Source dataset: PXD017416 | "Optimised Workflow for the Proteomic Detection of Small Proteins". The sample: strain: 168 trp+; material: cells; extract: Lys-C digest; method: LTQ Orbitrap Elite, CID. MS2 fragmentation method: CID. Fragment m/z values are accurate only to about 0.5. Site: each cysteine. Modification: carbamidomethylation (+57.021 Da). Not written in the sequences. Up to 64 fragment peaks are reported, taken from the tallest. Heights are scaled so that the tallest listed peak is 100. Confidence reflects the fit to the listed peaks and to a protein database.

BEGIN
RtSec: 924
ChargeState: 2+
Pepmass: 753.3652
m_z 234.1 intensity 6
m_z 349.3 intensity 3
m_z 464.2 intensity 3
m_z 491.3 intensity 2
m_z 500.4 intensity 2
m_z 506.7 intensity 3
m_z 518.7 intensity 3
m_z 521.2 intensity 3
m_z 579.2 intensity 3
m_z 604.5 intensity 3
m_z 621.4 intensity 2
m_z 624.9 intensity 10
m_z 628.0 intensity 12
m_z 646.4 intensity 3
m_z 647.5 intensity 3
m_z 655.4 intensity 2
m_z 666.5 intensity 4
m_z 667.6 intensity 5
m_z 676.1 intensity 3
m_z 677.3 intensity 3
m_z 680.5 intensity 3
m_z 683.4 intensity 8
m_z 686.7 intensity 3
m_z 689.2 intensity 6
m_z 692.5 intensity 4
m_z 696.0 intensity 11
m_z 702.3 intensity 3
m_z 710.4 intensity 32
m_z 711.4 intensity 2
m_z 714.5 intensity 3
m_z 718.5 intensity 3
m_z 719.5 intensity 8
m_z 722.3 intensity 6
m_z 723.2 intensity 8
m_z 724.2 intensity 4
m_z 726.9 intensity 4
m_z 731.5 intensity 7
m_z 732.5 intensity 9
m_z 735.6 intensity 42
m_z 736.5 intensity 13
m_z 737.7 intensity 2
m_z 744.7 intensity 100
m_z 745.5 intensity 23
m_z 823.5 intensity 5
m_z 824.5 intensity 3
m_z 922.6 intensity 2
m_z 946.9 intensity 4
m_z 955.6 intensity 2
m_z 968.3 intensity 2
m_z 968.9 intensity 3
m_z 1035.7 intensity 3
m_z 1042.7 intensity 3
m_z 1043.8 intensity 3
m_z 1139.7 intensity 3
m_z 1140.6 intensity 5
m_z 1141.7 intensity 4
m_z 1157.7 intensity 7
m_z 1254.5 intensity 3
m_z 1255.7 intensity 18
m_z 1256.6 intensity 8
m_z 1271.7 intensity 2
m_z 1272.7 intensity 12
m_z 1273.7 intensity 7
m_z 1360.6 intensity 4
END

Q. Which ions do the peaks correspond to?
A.
234.1: y2+
349.3: y3+
464.2: y4+
521.2: y5+
823.5: y9+
922.6: y10+
1035.7: y11+
624.9: y13++
683.4: b6+
1042.7: b11+
1157.7: b12+
1272.7: b13+
718.5: y8-H2O+
719.5: y8-NH3+
666.5: b6-NH3+
1139.7: b12-H2O+
1140.6: b12-NH3+
1255.7: b13-NH3+
628.0: b13-H2O++
655.4: a6+
744.7: parent-H2O++
824.5: y9+ iso1
1141.7: b12-NH3+ iso1
1256.6: b13-NH3+ iso1
1273.7: b13+ iso1

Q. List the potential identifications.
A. QEGRLVSGGTGDDSK, 99%